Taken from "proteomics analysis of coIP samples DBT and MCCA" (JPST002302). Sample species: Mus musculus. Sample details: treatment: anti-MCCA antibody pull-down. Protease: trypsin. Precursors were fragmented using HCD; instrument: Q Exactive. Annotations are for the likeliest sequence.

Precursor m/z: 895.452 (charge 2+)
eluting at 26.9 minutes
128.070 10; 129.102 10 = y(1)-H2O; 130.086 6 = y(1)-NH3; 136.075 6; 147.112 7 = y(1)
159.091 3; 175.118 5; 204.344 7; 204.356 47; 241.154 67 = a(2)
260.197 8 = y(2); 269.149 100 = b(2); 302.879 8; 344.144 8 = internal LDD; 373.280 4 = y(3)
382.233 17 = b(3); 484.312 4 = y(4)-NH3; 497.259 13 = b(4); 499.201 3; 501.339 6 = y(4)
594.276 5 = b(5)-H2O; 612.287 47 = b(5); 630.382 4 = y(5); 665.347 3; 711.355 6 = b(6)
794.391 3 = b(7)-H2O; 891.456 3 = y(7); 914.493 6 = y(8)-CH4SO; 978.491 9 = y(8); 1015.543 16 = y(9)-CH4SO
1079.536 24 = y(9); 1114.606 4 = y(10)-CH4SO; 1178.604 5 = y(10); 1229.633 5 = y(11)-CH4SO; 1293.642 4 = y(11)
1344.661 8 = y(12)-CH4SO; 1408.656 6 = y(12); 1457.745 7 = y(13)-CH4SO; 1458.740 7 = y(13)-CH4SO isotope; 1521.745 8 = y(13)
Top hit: [Delta:H(2)C(2)]-LELDDVTSNM[Oxidation]EQIIK [90%]
Calculated monoisotopic mass: 1788.8815 Da; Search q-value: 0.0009; Observed mass: 1788.889 Da; Order taken from the database: L1-E2, N9-M10